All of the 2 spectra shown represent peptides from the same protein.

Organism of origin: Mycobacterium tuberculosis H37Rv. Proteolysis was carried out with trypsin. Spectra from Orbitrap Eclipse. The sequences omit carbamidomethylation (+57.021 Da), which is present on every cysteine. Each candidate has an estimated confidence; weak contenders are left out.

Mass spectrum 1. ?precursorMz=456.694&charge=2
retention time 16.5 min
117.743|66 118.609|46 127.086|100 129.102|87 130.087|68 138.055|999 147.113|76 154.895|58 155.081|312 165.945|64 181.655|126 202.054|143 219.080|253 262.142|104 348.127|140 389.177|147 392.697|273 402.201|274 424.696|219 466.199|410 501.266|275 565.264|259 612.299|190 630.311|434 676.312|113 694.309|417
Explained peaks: 147.11 [y1] | 262.14 [y2] | 466.20 [y4] | 565.26 [y5] | 694.31 [y6] | 219.08 [b2] | 348.13 [b3] | 129.10 [y1-H2O] | 130.09 [y1-NH3] | 402.20 [y4-CH4SO] | 501.27 [y5-CH4SO] | 630.31 [y6-CH4SO] | 155.08 [b2-CH4SO] | 424.70 [prec-CH4SO++]
Peptide matches:
#1 AM[+15.9949]EVGM[+15.9949]DK 99%

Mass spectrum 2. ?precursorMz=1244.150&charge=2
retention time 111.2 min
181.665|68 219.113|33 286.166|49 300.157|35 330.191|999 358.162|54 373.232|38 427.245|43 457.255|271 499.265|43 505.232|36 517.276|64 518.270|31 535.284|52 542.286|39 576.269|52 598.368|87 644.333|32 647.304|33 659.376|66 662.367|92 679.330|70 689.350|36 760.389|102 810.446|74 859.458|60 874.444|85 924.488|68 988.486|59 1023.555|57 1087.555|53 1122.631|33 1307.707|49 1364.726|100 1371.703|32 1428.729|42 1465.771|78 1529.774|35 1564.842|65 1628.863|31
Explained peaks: 662.37 [y6] | 874.44 [y8] | 988.49 [y9] | 1087.56 [y10] | 1371.70 [y13] | 1428.73 [y14] | 1529.77 [y15] | 219.11 [b2] | 576.27 [b5] | 689.35 [b6] | 760.39 [b7] | 859.46 [b8] | 517.28 [y4-NH3] | 598.37 [y6-CH4SO] | 810.45 [y8-CH4SO] | 924.49 [y9-CH4SO] | 1023.56 [y10-CH4SO] | 1122.63 [y11-CH4SO] | 1307.71 [y13-CH4SO] | 1364.73 [y14-CH4SO] | 1465.77 [y15-CH4SO] | 1564.84 [y16-CH4SO] | 300.16 [int. DLA] | 358.16 [int. LED] | 505.23 [int. FLED]
Peptide matches:
#1 AFLEDLAVVTGGQVVNPDAGM[+15.9949]VLR 99%

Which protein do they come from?
Chaperonin GroEL 1 (groEL1, P9WPE9).

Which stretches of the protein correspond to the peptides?
AMEVGMDK (14-21), AFLEDLAVVTGGQVVNPDAGMVLR (285-308).

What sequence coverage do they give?
6% of the sequence (32 out of 539 residues).